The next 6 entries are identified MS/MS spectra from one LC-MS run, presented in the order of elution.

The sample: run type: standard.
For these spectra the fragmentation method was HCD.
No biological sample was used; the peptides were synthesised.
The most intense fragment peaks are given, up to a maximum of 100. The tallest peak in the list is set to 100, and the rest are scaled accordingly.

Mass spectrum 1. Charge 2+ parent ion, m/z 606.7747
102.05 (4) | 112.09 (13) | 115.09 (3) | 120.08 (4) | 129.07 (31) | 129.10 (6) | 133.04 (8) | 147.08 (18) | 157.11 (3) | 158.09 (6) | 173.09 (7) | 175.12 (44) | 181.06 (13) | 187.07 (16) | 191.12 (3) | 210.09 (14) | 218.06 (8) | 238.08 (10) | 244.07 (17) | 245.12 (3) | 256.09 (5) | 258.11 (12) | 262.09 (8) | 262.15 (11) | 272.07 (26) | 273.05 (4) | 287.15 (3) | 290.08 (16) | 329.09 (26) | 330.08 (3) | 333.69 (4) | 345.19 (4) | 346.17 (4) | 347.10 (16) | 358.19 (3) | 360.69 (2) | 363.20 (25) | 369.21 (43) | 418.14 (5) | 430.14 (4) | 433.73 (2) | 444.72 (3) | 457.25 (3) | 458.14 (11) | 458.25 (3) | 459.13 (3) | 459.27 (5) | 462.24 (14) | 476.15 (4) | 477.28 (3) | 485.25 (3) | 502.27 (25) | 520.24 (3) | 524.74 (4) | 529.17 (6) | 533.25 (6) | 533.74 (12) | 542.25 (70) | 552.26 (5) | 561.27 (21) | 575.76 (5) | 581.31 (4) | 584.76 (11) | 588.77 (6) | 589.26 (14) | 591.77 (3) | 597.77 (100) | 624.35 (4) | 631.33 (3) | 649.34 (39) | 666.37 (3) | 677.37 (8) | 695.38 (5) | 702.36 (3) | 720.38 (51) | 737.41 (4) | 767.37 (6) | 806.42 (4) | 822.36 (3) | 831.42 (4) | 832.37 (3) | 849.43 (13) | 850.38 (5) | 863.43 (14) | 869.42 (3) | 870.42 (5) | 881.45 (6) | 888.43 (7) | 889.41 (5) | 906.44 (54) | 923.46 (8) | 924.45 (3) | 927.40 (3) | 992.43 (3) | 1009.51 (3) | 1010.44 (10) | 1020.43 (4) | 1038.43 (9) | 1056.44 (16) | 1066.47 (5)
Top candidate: EC[Carbamidomethyl]GEAFRTSR [almost certain, 99%]
Modified residues: carbamidomethylation on C2 | Theoretical neutral mass: 1211.5353 Da | Precursor mass error: -0.4 ppm | Matched intensity: 68%
Annotated peaks: {"a1": 102.05, "Imm-R-NH3": 112.09, "Imm-F": 120.08, "Imm-C(cam)": 133.04, "y1-H2O": 157.11, "y1-NH3": 158.09, "y1": 175.12, "internal GE": 187.07, "internal C[Carbamidomethyl]G": 218.06, "y2-NH3": 245.12, "internal GEA": 258.11, "a2": 262.09, "y2": 262.15, "b2-H2O": 272.07, "b2": 290.08, "b3-H2O": 329.09, "y5 2+": 333.69, "y3-H2O": 345.19, "y3-NH3": 346.17, "b3": 347.10, "y6-NH3 2+": 360.69, "y3": 363.20, "y6 2+": 369.21, "internal C[Carbamidomethyl]GEA": 418.14, "y7 2+": 433.73, "b4-H2O": 458.14, "y8 2+": 462.24, "b4": 476.15, "y4-NH3": 502.27, "b5-H2O": 529.17, "y9-H2O 2+": 533.25, "y9-NH3 2+": 533.74, "y9 2+": 542.25, "p-H2O 2+": 597.77, "y5-NH3": 649.34, "y5": 666.37, "y6-NH3": 720.38, "y7-NH3": 849.43, "y8-NH3": 906.44, "y8": 923.46, "a9": 1010.44, "b9": 1038.43, "y9-NH3": 1066.47}

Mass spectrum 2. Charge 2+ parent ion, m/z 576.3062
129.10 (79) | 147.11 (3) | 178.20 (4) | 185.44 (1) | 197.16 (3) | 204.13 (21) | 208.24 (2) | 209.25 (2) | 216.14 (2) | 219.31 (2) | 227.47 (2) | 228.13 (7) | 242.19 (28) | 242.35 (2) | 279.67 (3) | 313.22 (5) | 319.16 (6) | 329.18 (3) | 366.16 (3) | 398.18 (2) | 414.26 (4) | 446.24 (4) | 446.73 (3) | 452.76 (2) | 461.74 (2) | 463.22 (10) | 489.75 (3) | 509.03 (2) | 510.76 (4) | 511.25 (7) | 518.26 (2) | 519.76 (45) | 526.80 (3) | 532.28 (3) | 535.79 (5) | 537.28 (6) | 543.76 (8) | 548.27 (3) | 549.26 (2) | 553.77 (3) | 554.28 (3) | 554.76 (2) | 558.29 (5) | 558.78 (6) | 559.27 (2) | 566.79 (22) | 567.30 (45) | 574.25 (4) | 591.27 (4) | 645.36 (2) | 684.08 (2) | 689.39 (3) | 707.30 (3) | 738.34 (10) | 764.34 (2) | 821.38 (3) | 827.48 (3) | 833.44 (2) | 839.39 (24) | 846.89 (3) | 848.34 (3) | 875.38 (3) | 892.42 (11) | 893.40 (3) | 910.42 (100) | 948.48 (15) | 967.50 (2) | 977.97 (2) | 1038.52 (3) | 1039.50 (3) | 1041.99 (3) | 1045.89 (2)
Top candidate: IKATFQGSDGK [almost certain, 99%]
Modified residues: none | Theoretical neutral mass: 1150.5982 Da | Precursor mass error: -0.3 ppm | Matched intensity: 72%
Annotated peaks: {"y1-H2O": 129.10, "y1": 147.11, "y2": 204.13, "b2": 242.19, "b3": 313.22, "y3": 319.16, "b4": 414.26, "y5": 463.22, "y10-H2O 2+": 510.76, "y10-NH3 2+": 511.25, "y10 2+": 519.76, "p-H2O 2+": 567.30, "y6-NH3": 574.25, "y6": 591.27, "b6": 689.39, "y7": 738.34, "y8-H2O": 821.38, "y8": 839.39, "y9-H2O": 892.42, "y9-NH3": 893.40, "y9": 910.42, "b9": 948.48, "y10": 1038.52}

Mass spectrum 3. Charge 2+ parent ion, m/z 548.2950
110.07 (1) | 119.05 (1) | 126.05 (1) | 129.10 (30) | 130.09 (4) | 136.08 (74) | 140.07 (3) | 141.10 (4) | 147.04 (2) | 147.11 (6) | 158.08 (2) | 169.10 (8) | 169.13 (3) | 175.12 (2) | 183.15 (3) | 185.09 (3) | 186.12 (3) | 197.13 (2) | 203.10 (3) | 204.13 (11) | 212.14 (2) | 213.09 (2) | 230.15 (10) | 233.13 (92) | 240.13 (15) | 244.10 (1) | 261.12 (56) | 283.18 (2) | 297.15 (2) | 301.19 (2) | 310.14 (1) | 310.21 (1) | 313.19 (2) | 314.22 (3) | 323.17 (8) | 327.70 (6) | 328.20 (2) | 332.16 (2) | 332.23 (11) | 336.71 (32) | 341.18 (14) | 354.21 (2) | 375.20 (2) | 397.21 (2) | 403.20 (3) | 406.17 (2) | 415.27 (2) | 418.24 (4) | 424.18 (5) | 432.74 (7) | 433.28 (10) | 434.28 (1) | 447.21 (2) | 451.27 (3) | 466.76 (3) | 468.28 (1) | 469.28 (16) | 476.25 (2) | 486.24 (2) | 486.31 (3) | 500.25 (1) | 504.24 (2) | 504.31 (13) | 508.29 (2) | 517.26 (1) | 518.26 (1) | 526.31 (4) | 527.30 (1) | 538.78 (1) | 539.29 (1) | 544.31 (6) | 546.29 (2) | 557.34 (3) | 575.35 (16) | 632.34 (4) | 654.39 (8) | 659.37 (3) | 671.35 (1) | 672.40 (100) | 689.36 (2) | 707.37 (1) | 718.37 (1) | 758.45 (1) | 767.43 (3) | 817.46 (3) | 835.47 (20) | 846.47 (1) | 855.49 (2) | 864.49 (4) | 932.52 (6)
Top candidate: YPYPAATKGK [almost certain, 99%]
Modified residues: none | Theoretical neutral mass: 1094.5760 Da | Precursor mass error: -0.5 ppm | Matched intensity: 83%
Annotated peaks: {"y1-H2O": 129.10, "y1-NH3": 130.09, "Imm-Y": 136.08, "internal PA-CO": 141.10, "y1": 147.11, "internal PA": 169.10, "y2-H2O": 186.12, "y2": 204.13, "internal TK-H2O": 212.14, "internal TK": 230.15, "a2": 233.13, "internal PAA": 240.13, "b2": 261.12, "internal ATK-H2O": 283.18, "internal ATK": 301.19, "y3-H2O": 314.22, "y7-H2O 2+": 327.70, "internal YPA": 332.16, "y3": 332.23, "y7 2+": 336.71, "internal PAAT": 341.18, "internal YPAA": 403.20, "b3-H2O": 406.17, "y4-H2O": 415.27, "y8 2+": 418.24, "b3": 424.18, "y9 2+": 466.76, "internal PAATK": 469.28, "y5-H2O": 486.31, "internal PYPAA": 500.25, "y5": 504.31, "p-H2O 2+": 539.29, "y6-H2O": 557.34, "y6": 575.35, "y7-H2O": 654.39, "y7": 672.40, "y8-H2O": 817.46, "y8": 835.47, "y9": 932.52}

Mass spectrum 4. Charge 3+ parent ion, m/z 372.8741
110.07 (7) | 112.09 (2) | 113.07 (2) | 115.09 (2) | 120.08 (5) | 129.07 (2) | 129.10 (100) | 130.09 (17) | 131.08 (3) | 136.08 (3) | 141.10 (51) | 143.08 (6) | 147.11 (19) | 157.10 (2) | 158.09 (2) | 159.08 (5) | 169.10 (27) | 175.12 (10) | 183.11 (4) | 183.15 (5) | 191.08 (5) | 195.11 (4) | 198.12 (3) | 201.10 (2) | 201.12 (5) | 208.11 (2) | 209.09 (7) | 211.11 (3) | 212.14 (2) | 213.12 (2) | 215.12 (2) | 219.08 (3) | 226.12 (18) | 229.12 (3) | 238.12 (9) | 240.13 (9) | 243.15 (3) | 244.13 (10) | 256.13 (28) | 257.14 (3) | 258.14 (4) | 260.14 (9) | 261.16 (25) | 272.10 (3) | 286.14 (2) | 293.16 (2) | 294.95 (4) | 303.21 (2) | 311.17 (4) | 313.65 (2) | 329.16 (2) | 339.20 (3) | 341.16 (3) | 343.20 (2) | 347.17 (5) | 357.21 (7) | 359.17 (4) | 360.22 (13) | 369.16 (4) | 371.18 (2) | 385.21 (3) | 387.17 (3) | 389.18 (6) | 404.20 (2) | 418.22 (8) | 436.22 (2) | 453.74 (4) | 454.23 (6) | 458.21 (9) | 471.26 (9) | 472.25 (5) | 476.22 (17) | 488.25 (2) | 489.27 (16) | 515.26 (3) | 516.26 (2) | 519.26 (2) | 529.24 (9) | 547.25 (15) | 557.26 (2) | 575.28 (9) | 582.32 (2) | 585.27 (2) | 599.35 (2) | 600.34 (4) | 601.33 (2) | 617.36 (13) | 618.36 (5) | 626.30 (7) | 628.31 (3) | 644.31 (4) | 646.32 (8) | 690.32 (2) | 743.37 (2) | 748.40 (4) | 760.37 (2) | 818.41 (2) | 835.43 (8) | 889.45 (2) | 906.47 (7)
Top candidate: IPASMKEVNK [almost certain, 99%]
Modified residues: none | Theoretical neutral mass: 1115.6009 Da | Precursor mass error: -0.4 ppm | Matched intensity: 52%
Annotated peaks: {"y1-H2O": 129.10, "y1-NH3": 130.09, "y2 2+": 131.08, "y1": 147.11, "a2": 183.15, "internal PAS-H2O": 238.12, "y2-H2O": 243.15, "y2-NH3": 244.13, "internal PAS": 256.13, "y2": 261.16, "internal SMK-H2O": 329.16, "internal KEV-H2O": 339.20, "y3-NH3": 343.20, "internal SMK": 347.17, "internal KEV": 357.21, "y3": 360.22, "internal MKE-H2O": 371.18, "internal PASM": 387.17, "internal MKE": 389.18, "internal ASMK": 418.22, "y8 2+": 453.74, "y4-H2O": 471.26, "internal SMKE": 476.22, "internal MKEV": 488.25, "y4": 489.27, "internal PASMK": 515.26, "y5-H2O": 599.35, "y5-NH3": 600.34, "y5": 617.36, "internal PASMKE": 644.31, "y6": 748.40, "y7-NH3": 818.41, "y7": 835.43, "y8-NH3": 889.45, "y8": 906.47}

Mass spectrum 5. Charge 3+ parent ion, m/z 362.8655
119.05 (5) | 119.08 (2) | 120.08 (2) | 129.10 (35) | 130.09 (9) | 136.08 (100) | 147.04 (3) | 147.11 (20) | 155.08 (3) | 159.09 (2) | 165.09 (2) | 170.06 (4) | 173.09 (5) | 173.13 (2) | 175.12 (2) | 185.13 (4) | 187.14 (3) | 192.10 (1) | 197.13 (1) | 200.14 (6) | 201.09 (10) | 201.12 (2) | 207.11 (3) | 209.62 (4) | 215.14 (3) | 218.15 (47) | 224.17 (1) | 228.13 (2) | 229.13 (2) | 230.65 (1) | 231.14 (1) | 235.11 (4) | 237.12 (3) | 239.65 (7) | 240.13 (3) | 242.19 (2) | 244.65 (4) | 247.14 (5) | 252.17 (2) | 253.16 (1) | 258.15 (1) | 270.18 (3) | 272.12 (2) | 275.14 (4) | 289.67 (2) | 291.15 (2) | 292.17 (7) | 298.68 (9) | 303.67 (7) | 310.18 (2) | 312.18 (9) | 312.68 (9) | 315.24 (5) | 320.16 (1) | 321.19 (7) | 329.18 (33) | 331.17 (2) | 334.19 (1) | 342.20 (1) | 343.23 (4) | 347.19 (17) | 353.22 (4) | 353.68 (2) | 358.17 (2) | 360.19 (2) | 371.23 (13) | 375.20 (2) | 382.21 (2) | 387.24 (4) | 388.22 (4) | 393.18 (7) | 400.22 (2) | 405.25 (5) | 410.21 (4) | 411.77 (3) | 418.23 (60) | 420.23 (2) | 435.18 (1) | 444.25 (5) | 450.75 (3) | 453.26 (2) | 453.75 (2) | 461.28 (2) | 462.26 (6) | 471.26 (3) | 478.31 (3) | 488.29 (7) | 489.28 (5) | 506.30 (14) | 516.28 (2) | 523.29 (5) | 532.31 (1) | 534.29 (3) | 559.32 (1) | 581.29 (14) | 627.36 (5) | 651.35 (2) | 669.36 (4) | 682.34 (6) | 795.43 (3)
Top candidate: YKLTYAEAK [almost certain, 99%]
Modified residues: none | Theoretical neutral mass: 1085.5757 Da | Precursor mass error: -1.0 ppm | Matched intensity: 71%
Annotated peaks: {"y1-H2O": 129.10, "y1-NH3": 130.09, "Imm-Y": 136.08, "y1": 147.11, "y3-H2O 2+": 165.09, "internal AE-CO": 173.09, "internal LT-CO": 187.14, "internal LT-H2O": 197.13, "y2-H2O": 200.14, "internal AE": 201.09, "y2-NH3": 201.12, "internal YA-CO": 207.11, "y4 2+": 209.62, "internal LT": 215.14, "y2": 218.15, "internal YA": 235.11, "internal KL": 242.19, "b4-H2O 2+": 244.65, "internal AEA": 272.12, "b2-NH3": 275.14, "y5 2+": 291.15, "b2": 292.17, "y3-H2O": 329.18, "internal KLT": 343.23, "y3": 347.19, "b3-H2O": 387.24, "b3-NH3": 388.22, "y4-H2O": 400.22, "b3": 405.25, "y4": 418.23, "y8-H2O 2+": 453.26, "y8-NH3 2+": 453.75, "y8 2+": 462.26, "a4": 478.31, "b4-H2O": 488.29, "b4-NH3": 489.28, "b4": 506.30, "y5": 581.29, "b5-H2O": 651.35, "b5": 669.36, "y6": 682.34, "y7": 795.43}

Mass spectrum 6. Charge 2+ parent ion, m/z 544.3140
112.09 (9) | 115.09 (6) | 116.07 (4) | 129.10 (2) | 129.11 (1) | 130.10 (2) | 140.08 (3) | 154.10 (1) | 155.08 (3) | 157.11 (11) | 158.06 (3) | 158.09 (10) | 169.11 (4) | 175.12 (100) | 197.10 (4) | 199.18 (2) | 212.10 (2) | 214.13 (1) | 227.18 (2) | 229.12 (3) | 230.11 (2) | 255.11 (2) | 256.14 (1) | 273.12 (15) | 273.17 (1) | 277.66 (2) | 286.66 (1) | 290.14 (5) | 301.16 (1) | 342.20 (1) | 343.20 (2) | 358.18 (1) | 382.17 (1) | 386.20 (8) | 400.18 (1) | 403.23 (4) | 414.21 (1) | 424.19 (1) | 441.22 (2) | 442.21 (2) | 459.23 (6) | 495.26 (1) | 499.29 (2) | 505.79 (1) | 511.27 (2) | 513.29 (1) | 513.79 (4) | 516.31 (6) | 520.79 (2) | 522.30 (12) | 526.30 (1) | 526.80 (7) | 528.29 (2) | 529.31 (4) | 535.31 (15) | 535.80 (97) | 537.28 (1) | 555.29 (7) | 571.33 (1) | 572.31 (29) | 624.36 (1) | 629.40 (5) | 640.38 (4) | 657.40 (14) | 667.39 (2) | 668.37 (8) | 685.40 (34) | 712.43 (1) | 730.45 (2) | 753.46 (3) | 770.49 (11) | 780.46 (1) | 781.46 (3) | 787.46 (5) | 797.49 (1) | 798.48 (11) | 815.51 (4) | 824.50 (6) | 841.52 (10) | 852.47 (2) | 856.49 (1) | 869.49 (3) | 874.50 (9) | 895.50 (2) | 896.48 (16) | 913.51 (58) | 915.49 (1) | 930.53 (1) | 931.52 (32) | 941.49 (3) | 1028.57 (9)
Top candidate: RGSGTLLLDR [almost certain, 99%]
Modified residues: none | Theoretical neutral mass: 1086.6146 Da | Precursor mass error: -1.0 ppm | Matched intensity: 82%
Annotated peaks: {"Imm-R-NH3": 112.09, "a1": 129.11, "y1-H2O": 157.11, "y1-NH3": 158.09, "y1": 175.12, "b2-NH3": 197.10, "internal LL-CO": 199.18, "b2": 214.13, "internal LL": 227.18, "internal LD": 229.12, "y2-NH3": 273.12, "a3": 273.17, "b6-H2O 2+": 277.66, "b6 2+": 286.66, "y2": 290.14, "b3": 301.16, "internal LLD": 342.20, "b7 2+": 343.20, "b4": 358.18, "y3-NH3": 386.20, "y3": 403.23, "b5-H2O": 441.22, "b5-NH3": 442.21, "b5": 459.23, "y4-NH3": 499.29, "y4": 516.31, "p-H2O 2+": 535.31, "p-NH3 2+": 535.80, "b6-NH3": 555.29, "b6": 572.31, "y5": 629.40, "a7": 657.40, "b7-H2O": 667.39, "b7-NH3": 668.37, "b7": 685.40, "y6-H2O": 712.43, "y6": 730.45, "a8": 770.49, "b8-NH3": 781.46, "y7": 787.46, "b8": 798.48, "y8-H2O": 856.49, "y8": 874.50, "b9-H2O": 895.50, "b9-NH3": 896.48, "b9": 913.51, "y9": 931.52}